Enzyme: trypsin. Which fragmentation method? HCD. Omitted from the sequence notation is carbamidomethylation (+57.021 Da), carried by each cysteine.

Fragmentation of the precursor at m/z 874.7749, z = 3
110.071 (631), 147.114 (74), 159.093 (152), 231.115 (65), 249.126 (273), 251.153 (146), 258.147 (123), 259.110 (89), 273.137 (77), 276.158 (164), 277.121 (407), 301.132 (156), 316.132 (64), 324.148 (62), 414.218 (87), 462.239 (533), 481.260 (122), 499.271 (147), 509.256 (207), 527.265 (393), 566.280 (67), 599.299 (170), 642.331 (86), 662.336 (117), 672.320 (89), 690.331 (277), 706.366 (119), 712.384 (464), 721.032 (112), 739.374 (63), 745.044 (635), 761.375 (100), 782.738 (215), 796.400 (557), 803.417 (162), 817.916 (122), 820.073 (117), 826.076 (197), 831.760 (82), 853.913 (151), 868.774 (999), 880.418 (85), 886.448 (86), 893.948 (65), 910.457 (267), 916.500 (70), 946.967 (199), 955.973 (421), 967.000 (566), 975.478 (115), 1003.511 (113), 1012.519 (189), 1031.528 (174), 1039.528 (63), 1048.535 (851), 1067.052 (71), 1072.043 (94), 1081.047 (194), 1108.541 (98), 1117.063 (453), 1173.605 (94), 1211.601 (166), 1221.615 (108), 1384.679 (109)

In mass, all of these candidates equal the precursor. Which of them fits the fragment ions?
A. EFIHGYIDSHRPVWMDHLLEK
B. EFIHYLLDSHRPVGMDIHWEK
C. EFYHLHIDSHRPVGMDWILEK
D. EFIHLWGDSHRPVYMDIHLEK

The answer is EFIHYLLDSHRPVGMDIHWEK, option B.

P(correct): 99%
Fragment ions: [(147.114, "y1+"), (276.158, "y2+"), (462.239, "y3+"), (599.299, "y4+"), (712.384, "y5+"), (1211.601, "y10+"), (796.400, "y13++"), (853.913, "y14++"), (910.457, "y15++"), (967.000, "y16++"), (1048.535, "y17++"), (1117.063, "y18++"), (745.044, "y18+++"), (1173.605, "y19++"), (782.738, "y19+++"), (831.760, "y20+++"), (277.121, "b2+"), (527.265, "b4+"), (690.331, "b5+"), (803.417, "b6+"), (916.500, "b7+"), (1031.528, "b8+"), (706.366, "b11++"), (955.973, "b16++"), (1012.519, "b17++"), (1081.047, "b18++"), (258.147, "y2-H2O+"), (1039.528, "y17-H2O++"), (1108.541, "y18-NH3++"), (259.110, "b2-H2O+"), (509.256, "b4-H2O+"), (672.320, "b5-H2O+"), (946.967, "b16-H2O++"), (1003.511, "b17-H2O++"), (1072.043, "b18-H2O++"), (249.126, "a2+"), (499.271, "a4+"), (662.336, "a5+"), (868.774, "prec-H2O+++"), (251.153, "internal IH"), (273.137, "internal HY-CO"), (301.132, "internal HY"), (316.132, "internal WE"), (324.148, "internal HW"), (414.218, "internal IHY"), (566.280, "internal IHWE"), (110.071, "Imm-H"), (159.093, "Imm-W")]